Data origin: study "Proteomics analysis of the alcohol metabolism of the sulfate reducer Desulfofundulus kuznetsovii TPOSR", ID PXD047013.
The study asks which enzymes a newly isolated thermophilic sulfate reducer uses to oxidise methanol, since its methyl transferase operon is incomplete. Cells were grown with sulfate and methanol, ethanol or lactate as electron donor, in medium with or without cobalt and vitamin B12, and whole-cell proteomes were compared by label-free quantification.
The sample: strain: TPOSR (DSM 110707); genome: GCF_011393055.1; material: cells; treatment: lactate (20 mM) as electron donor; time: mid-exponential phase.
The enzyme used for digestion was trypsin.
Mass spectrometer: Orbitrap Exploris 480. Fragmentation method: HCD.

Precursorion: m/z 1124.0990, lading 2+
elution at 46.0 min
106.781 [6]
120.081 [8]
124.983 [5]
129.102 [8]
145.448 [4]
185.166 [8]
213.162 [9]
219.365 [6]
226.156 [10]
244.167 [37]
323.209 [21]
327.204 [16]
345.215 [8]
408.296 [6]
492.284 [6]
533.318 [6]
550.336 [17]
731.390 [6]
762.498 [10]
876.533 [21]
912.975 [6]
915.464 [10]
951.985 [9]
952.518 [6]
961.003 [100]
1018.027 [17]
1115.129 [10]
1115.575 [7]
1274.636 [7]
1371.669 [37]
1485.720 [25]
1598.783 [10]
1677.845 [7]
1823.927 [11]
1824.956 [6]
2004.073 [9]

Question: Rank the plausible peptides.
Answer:
1. LVNPPKINPPFDEFFFTPK | 0.99

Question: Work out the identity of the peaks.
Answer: y2 = 244.167, y3 = 345.215, y4 = 492.284, y7 = 915.464, y11 = 1371.669, y12 = 1485.720, y13 = 1598.783, y15 = 1823.927, y16++ = 961.003, y17++ = 1018.027, b2 = 213.162, b3 = 327.204, b7 = 762.498, b8 = 876.533, b13++ = 731.390, b16++ = 951.985, y1-H2O = 129.102, y2-H2O = 226.156, a2 = 185.166, prec-NH3++ = 1115.575, int PPK = 323.209, int PPKIN = 550.336, F immonium = 120.081

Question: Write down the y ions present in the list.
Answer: y2, y3, y4, y7, y11, y12, y13, y15, y16 and y17.

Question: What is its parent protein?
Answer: sulfate adenylyltransferase (SAMN02745219_03055, A0A1M6L4S9, Desulfofundulus thermosubterraneus), residues 157 to 175.

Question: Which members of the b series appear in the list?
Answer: b2, b3, b7, b8, b13 and b16.